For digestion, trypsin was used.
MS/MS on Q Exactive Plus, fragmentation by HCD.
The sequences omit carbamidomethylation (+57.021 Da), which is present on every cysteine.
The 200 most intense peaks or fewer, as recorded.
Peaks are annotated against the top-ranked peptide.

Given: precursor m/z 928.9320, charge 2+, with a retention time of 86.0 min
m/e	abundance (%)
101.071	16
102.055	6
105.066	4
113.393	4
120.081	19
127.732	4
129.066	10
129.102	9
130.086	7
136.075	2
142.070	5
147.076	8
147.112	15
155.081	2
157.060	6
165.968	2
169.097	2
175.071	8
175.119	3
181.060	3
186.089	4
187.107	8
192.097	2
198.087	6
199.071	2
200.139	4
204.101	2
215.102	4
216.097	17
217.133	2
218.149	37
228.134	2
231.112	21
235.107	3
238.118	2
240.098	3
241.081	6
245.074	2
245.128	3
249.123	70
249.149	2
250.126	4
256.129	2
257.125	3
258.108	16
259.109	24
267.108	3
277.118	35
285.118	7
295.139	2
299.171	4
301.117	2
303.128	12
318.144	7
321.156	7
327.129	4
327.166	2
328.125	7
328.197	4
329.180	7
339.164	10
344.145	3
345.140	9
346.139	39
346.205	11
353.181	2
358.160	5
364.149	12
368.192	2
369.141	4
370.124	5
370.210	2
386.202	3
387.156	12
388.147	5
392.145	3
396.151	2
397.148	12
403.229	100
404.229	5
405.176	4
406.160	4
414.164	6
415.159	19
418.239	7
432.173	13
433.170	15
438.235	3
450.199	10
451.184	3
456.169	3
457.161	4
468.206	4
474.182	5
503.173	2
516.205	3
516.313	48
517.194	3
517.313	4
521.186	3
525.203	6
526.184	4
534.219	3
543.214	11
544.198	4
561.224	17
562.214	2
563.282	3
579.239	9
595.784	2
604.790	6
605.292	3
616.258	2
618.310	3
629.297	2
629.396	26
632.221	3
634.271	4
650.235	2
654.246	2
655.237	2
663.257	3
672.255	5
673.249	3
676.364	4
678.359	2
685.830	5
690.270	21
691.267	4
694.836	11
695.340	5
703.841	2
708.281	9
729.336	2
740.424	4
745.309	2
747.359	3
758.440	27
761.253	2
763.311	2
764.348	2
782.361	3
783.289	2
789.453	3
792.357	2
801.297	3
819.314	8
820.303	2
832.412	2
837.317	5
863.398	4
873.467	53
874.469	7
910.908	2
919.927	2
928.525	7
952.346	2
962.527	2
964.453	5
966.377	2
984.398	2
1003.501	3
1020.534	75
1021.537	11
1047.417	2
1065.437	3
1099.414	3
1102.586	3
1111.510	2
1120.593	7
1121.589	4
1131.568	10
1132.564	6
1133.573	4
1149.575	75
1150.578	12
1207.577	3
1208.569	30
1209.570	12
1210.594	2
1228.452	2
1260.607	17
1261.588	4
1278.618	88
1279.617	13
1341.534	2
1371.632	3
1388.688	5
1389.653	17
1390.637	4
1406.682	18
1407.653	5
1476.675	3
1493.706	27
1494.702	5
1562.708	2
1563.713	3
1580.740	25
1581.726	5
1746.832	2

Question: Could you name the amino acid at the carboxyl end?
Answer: K (lysine).

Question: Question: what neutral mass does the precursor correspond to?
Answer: 1855.849 Da, obtained as 2 × (m/z − 1.00728).

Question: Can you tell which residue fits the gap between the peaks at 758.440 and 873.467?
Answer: Subtraction gives 115.027, which matches the residue mass of aspartate (D) (115.027).

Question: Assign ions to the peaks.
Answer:
- 147.112: y1
- 218.149: y2
- 346.205: y3
- 403.229: y4
- 516.313: y5
- 629.396: y6
- 758.440: y7
- 873.467: y8
- 1020.534: y9
- 1149.575: y10
- 1278.618: y11
- 1406.682: y12
- 703.841: y12++
- 1493.706: y13
- 747.359: y13++
- 1580.740: y14
- 277.118: b2
- 364.149: b3
- 451.184: b4
- 579.239: b5
- 708.281: b6
- 837.317: b7
- 984.398: b8
- 1099.414: b9
- 1228.452: b10
- 1341.534: b11
- 129.102: y1-H2O
- 130.086: y1-NH3
- 200.139: y2-H2O
- 328.197: y3-H2O
- 329.180: y3-NH3
- 386.202: y4-NH3
- 740.424: y7-H2O
- 1003.501: y9-NH3
- 1131.568: y10-H2O
- 1260.607: y11-H2O
- 1261.588: y11-NH3
- 1389.653: y12-NH3
- 694.836: y12-H2O++
- 1476.675: y13-NH3
- 1563.713: y14-NH3
- 782.361: y14-NH3++
- 259.109: b2-H2O
- 346.139: b3-H2O
- 433.170: b4-H2O
- 561.224: b5-H2O
- 562.214: b5-NH3
- 690.270: b6-H2O
- 819.314: b7-H2O
- 820.303: b7-NH3
- 966.377: b8-H2O
- 102.055: a1
- 249.123: a2
- 919.927: precursor-H2O++
- 147.076: internal SS-CO
- 157.060: internal SS-H2O
- 175.071: internal SS
- 186.089: internal GQ
- 198.087: internal SQ-H2O
- 216.097: internal SQ
- 235.107: internal FS
- 240.098: internal QE-H2O
- 257.125: internal GQA
- 258.108: internal QE
- 285.118: internal SSQ-H2O
- 299.171: internal LGQ
- 303.128: internal SSQ
- 327.129: internal SQE-H2O
- 345.140: internal SQE
- 358.160: internal DEL
- 370.210: internal LGQA
- 388.147: internal EEF-H2O
- 392.145: internal EFD
- 406.160: internal EEF
- 432.173: internal SSQE
- 450.199: internal FSSQ
- 474.182: internal SQEE
- 521.186: internal EEFD
- 534.219: internal QEEF
- 101.071: imm. Q
- 120.081: imm. F
- 250.126: a2 isotope
- 404.229: y4 isotope
- 517.313: y5 isotope
- 691.267: b6-H2O isotope
- 695.340: y12-H2O++ isotope
- 874.469: y8 isotope
- 1021.537: y9 isotope
- 1132.564: y10-H2O isotope
- 1133.573: y10-H2O 2nd isotope
- 1150.578: y10 isotope
- 1279.617: y11 isotope
- 1494.702: y13 isotope

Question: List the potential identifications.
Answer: EFSSQEEFDELLGQAK 99%